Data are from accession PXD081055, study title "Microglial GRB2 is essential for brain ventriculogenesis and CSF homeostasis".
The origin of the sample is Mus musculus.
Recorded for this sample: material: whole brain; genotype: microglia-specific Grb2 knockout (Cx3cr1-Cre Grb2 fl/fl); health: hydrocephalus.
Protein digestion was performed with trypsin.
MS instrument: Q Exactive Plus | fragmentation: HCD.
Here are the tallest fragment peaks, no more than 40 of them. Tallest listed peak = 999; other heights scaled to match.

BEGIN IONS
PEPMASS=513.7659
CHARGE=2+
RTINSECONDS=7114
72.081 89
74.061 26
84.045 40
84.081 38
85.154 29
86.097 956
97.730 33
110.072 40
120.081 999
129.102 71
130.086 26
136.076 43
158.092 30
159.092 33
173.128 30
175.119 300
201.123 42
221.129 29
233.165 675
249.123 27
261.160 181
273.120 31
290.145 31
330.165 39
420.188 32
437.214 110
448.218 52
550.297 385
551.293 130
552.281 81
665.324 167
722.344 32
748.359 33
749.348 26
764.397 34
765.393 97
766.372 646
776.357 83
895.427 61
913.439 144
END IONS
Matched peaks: 175.119: y(1)+ +R; 290.145: y(2)+ +D; 437.214: y(3)+ +F; 550.297: y(4)+ +L; 665.324: y(5)+ +D; 766.372: y(6)+ +T; 913.439: y(7)+ +F; 261.160: b(2)+ +LF; 158.092: y(1)-NH3+; 273.120: y(2)-NH3+; 420.188: y(3)-NH3+; 748.359: y(6)-H2O+; 749.348: y(6)-NH3+; 895.427: y(7)-H2O+; 448.218: y(7)-H2O++; 233.165: a(2)+; 221.129: internal-FT-CO; 249.123: internal-FT; 330.165: internal-TDL; 74.061: imm T; 86.097: imm L/I; 120.081: imm F
Likeliest peptide: LFTDLFDR [almost certain]
Mods: none
Chemical formula: C48H71N11O14
Matched intensity: 84%
Backbone bonds with an ion: 7 of 7
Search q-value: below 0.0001
Observed mass: 1025.517 Da
Residues whose order the peaks leave open: none